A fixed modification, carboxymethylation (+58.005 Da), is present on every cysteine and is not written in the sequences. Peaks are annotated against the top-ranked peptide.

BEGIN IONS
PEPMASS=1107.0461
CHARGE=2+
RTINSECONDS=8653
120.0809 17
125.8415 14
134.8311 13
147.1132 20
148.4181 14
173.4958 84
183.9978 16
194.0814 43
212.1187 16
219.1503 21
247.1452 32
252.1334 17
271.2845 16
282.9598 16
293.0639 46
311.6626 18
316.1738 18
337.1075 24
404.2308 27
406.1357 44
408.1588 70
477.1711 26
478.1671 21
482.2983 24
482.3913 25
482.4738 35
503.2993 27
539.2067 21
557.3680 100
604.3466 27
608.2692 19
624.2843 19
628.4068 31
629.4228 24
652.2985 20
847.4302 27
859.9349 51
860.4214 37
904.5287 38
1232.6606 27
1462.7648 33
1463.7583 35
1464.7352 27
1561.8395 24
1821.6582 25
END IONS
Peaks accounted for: 147.1132 is y1 | 557.3680 is y5 | 628.4068 is y6 | 904.5287 is y8 | 1232.6606 is y11 | 1462.7648 is y13 | 1561.8395 is y14 | 247.1452 is b2 | 408.1588 is b3 | 539.2067 is b4 | 652.2985 is b5 | 219.1503 is a2 | 120.0809 is immonium F | 1463.7583 is y13 isotope
Peptide matches: {"FVCMLVTEDNVFEAPTIVK": 0.99}
Modifications: only the fixed ones | Calculated mass: 2212.0796 Da | Error: -0.9 ppm | Explained intensity: 37% | Cleavages seen: 10 of 18 | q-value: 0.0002 | From protein: CD166 antigen (ALCAM, Q13740) | Organism: Homo sapiens | Observed mass: 2212.078 Da | Stretches of unproven order: F1-V2, T7-E8, D9-V11, F12-E13, P15-V18

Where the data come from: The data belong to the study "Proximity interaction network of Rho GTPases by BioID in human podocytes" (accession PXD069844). The biological material was derived from Homo sapiens. Recorded for this sample: material: immortalized podocytes, streptavidin pulldown; treatment: BioID bait Rac1; genotype: nucleotide-free mutant. Digestion of the proteins employed trypsin. Instrument | Orbitrap Fusion.